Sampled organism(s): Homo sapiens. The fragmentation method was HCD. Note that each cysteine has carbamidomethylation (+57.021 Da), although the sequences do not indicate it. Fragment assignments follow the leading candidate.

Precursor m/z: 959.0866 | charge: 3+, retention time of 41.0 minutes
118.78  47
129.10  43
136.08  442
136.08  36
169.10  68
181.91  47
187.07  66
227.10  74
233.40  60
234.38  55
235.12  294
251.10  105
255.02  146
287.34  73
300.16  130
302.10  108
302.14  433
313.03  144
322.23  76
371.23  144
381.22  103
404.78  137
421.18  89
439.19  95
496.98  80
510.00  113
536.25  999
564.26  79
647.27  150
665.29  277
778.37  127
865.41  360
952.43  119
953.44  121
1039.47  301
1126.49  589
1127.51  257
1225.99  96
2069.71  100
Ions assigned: 136.08 imm(Y), 169.10 int(PA), 187.07 y2-H2O, 227.10 int(PE), 235.12 int(PH), 251.10 int(YS), 300.16 b3, 302.14 y3, 381.22 b4-H2O, 421.18 y4-H2O, 439.19 y4, 536.25 y5, 647.27 y6-H2O, 665.29 y6, 778.37 y7, 865.41 y8, 952.43 y9, 953.44 y9 13C, 1039.47 y10, 1126.49 y11
Candidate: ELGVGETSGPETQGEDYSSSSLEPHPAD
Assignment confidence: good
Also possible: n/a
Modified residues: none; Chemical formula: C119H179N31O52; Theoretical neutral mass: 2874.2315 Da; Share of listed intensity explained: 73%; Bonds covered: 10 of 27; Neutral mass: 2874.238 Da; Order not shown by the fragments: E1-G3, V4-Y17, P26-D28